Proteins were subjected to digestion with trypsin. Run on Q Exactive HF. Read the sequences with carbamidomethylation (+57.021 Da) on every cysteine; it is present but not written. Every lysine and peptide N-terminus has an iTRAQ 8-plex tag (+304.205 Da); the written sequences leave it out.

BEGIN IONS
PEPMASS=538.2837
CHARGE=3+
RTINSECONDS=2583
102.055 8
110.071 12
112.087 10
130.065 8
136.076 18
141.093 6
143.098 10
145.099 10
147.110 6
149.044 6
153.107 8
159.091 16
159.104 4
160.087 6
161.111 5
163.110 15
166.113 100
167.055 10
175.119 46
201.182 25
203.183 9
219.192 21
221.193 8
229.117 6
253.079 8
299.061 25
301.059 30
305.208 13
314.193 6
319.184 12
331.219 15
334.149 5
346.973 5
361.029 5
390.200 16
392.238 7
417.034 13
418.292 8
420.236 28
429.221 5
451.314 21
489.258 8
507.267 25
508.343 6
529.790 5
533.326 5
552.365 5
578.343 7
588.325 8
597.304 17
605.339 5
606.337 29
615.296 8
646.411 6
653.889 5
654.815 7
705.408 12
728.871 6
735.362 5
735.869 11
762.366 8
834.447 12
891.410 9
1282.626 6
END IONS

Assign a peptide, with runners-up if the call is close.
DSVVEFWDRR
Confidence in the match: 99%

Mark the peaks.
102.055 [imm E]; 112.087 [imm R-17]; 159.091 [imm W]; 166.113 [y2^2+]; 175.119 [y1]; 229.117 [internal VE]; 314.193 [y2-17]; 331.219 [y2]; 390.200 [y5^2+]; 392.238 [a1]; 420.236 [b1]; 429.221 [y3-17]; 489.258 [b2-18]; 507.267 [b2]; 578.343 [a3]; 588.325 [b3-18]; 597.304 [y9^2+]; 606.337 [b3]; 615.296 [y4-17]; 705.408 [b4]; 762.366 [y5-17]; 834.447 [b5]; 891.410 [y6-17]; 1282.626 [b8]

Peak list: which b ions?
b1, b2, b3, b4, b5 and b8.